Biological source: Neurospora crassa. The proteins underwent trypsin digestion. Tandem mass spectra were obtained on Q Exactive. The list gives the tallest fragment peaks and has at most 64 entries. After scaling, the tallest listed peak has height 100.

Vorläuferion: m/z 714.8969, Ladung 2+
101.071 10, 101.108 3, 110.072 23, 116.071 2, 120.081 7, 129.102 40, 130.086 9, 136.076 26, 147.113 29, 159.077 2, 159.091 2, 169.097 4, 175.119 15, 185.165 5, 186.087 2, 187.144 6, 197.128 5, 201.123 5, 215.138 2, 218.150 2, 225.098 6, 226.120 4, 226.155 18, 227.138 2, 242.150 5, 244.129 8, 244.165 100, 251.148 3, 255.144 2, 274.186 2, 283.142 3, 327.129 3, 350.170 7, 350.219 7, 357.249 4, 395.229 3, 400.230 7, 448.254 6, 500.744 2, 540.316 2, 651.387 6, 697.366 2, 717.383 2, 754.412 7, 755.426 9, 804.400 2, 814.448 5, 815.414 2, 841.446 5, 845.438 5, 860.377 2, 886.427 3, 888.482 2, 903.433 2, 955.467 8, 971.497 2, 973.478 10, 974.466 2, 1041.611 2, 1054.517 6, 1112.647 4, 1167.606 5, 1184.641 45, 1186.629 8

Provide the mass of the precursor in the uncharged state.
That works out to 1427.779 Da: (m/z − 1.00728) × 2.

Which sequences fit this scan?
1. VIHSSQYASVIPK, probability 99%

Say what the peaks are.
147.113 y1, 244.165 y2, 357.249 y3, 350.219 b3, 815.414 b7, 886.427 b8, 973.478 b9, 129.102 y1-H2O, 130.086 y1-NH3, 226.155 y2-H2O, 227.138 y2-NH3, 888.482 y8-NH3, 955.467 b9-H2O, 1054.517 b10-H2O, 1167.606 b11-H2O, 185.165 a2, 159.077 internal AS, 225.098 internal HS, 251.148 internal IH, 101.071 Imm-Q, 101.108 Imm-K, 110.072 Imm-H, 136.076 Imm-Y

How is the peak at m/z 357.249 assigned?
Ion y3 is the peak at m/z 357.249: the last 3 residues (IPK), charge 1+.

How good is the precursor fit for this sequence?
m/z (calc) = 714.8959; error = +1.4 ppm.